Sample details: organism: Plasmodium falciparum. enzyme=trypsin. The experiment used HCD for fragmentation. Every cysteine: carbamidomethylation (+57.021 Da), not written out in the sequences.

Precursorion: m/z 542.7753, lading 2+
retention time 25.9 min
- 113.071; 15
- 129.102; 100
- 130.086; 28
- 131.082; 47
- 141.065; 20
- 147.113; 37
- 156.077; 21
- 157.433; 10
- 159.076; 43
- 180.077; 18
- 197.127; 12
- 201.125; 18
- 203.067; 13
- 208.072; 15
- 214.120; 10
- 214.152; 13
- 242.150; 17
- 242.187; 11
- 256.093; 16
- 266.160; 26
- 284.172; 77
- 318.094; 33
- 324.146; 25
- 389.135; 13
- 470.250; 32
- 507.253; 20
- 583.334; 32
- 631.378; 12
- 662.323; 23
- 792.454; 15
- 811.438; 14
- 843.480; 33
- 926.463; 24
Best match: ASDDLLWHK 0.99
Theoretical neutral mass: 1083.5349 Da; Mass error: +1.0 ppm; Backbone bonds with an ion: 8 of 8; Precursor neutral mass: 1083.536 Da
Ions assigned:
ion	m/z
y1-18	129.102
y1-17	130.086
a2	131.082
b2-18	141.065
y1	147.113
b2	159.076
internal SD	203.067
b3-18	256.093
y2-18	266.160
y2	284.172
internal SDD	318.094
internal WH	324.146
b4	389.135
y3	470.250
y8^2	507.253
y4	583.334
y6	811.438
y7	926.463